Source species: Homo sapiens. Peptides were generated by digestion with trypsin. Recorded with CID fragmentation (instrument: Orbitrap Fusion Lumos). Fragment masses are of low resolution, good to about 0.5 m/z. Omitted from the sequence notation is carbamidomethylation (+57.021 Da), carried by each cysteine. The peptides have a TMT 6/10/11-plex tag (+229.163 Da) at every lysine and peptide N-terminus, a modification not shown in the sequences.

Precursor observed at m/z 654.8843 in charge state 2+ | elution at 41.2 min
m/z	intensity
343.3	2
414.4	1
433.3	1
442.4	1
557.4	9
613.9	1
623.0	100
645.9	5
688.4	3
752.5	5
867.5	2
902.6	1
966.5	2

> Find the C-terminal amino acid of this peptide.
Lysine (K)

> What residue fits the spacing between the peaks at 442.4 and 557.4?
The gap amounts to 115.0; the matching residue is aspartate (D) at residue mass 115.0.

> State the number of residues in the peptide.
It has 8 residues.

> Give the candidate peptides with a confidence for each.
LVDTM(+15.99)AGK
ID confidence: 99%
Not ruled out: nothing close

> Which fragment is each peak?
343.3	b1
414.4	a2
433.3	y2
442.4	b2
557.4	b3
645.9	parent-H2O++
752.5	y5

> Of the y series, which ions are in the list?
y2 and y5.